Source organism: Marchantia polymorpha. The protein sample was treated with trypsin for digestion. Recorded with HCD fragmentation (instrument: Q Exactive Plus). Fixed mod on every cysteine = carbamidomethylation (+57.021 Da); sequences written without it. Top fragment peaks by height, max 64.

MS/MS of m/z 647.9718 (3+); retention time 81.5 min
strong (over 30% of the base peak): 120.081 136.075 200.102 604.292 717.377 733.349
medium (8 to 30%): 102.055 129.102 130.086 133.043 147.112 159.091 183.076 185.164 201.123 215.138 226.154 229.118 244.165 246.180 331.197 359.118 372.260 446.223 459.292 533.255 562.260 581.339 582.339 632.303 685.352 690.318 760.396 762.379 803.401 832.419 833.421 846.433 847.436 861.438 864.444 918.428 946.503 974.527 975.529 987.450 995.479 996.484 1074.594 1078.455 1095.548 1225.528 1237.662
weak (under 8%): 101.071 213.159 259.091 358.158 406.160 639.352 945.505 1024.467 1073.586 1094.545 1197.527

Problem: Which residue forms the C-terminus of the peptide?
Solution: Lysine, i.e. K.

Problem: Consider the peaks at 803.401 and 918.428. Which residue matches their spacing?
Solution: The step is 115.027; aspartate (D) has residue mass 115.027 and matches it.

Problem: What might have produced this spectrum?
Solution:
  ERFEQLDCFLAGDDVK 99%

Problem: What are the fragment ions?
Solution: 147.112 -> y1; 246.180 -> y2; 533.255 -> y5; 604.292 -> y6; 717.377 -> y7; 864.444 -> y8; 1024.467 -> y9; 562.260 -> b4; 690.318 -> b5; 803.401 -> b6; 918.428 -> b7; 1078.455 -> b8; 1225.528 -> b9; 129.102 -> y1-H2O; 130.086 -> y1-NH3; 846.433 -> y8-H2O; 102.055 -> a1; 1197.527 -> a9; 359.118 -> internal AGDD; 101.071 -> immonium Q; 120.081 -> immonium F; 133.043 -> immonium C(cam); 847.436 -> y8-H2O iso1
Another precursor seems to contribute: KAQVEEFYVITWDSPK, 3+, precursor 647.33. Ions: 244.165 -> y2; 331.197 -> y3; 446.223 -> y4; 632.303 -> y5; 685.352 -> b6; 733.349 -> y6; 832.419 -> b7; 945.505 -> y8; 995.479 -> b8; 1094.545 -> b9